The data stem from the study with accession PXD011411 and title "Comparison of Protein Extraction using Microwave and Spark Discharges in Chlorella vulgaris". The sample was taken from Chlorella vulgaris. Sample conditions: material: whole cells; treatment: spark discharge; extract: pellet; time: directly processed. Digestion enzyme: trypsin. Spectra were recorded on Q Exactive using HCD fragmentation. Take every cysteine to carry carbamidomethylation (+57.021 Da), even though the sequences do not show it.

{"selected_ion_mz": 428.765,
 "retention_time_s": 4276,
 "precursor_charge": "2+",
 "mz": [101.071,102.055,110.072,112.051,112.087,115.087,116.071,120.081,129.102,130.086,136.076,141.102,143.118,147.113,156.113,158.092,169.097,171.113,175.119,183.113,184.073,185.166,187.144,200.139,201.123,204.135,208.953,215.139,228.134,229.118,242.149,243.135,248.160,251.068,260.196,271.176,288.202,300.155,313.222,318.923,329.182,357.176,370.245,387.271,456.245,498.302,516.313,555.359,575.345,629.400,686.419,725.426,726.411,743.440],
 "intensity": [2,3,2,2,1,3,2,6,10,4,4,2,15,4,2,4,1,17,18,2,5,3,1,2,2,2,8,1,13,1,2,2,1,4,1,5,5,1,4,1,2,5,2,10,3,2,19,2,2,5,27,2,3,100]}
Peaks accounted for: 743.440 is y7 | 686.419 is y6 | 516.313 is y4 | 175.119 is y1 | 171.113 is b2 | 143.118 is a2 | 228.134 is b3 | 387.271 is y3 | 357.176 is int. GGLE | 271.176 is y2-NH3 | 629.400 is y5 | 288.202 is y2 | 158.092 is y1-NH3 | 726.411 is y7-NH3 | 102.055 is Imm-E | 200.139 is a3 | 201.123 is int. EV-CO | 498.302 is y4-H2O | 370.245 is y3-NH3 | 243.135 is int. LE | 725.426 is y7-H2O | 112.087 is Imm-R-NH3 | 300.155 is int. GLE | 229.118 is int. EV | 215.139 is int. LE-CO
Likeliest peptide: IGGLEVLR
Certainty: very high, 99%
Mods: none; Chemical formula: C38H69N11O11; Calculated mass: 855.5178 Da; Bond coverage: 7 of 7; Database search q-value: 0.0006; Protein match: Uncharacterized protein (D9Q98_000331, A0A9D4TXZ2); Location: 204-211; Neutral mass: 855.515 Da; Residues whose order the peaks leave open: none